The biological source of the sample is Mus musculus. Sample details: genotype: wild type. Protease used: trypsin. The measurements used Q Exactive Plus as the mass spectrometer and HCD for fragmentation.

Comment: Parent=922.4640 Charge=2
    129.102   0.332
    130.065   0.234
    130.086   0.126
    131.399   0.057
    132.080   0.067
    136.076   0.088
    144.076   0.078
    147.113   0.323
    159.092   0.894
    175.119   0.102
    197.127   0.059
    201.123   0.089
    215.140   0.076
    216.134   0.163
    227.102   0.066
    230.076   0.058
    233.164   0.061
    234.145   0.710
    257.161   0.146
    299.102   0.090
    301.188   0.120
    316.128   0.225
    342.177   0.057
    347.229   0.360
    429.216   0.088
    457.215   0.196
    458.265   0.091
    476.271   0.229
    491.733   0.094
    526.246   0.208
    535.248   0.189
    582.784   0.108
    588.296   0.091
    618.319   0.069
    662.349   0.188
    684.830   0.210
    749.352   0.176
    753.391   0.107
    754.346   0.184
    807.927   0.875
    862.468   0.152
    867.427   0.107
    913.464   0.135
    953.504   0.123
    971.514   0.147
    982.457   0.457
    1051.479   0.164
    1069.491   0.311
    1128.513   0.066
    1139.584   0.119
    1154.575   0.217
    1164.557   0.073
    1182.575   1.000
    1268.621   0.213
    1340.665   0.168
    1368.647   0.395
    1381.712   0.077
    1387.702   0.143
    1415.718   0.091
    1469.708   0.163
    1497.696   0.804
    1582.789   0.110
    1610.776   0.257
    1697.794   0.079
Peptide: GD[Carbamidomethyl]ARPAEIDSLWEISK (doubtful); or [Carbamidomethyl]-GDARPAEIDSLWEISK (doubtful)
Observed mass: 1842.913 Da
Peak identities, taking the likeliest candidate: 129.102 (y1-H2O); 130.086 (y1-NH3); 147.113 (y1); 159.092 (Imm-W); 201.123 (SL internal); 216.134 (y2-H2O); 230.076 (b2); 234.145 (y2); 316.128 (WE internal); 347.229 (y3); 429.216 (LWE internal); 457.215 (b4); 458.265 (y4-H2O); 476.271 (y4); 491.733 (b9^2+); 526.246 (b10-H2O^2+); 535.248 (b10^2+); 582.784 (b11-H2O^2+); 662.349 (y5); 684.830 (b12^2+); 749.352 (b13^2+); 754.346 (b7); 807.927 (y14^2+); 862.468 (y7); 867.427 (b8); 913.464 (parent-H2O^2+); 982.457 (b9); 1051.479 (b10-H2O); 1069.491 (b10); 1154.575 (a11); 1164.557 (b11-H2O); 1182.575 (b11); 1340.665 (a12); 1368.647 (b12); 1387.702 (y12); 1469.708 (a13); 1497.696 (b13); 1582.789 (a14); 1610.776 (b14)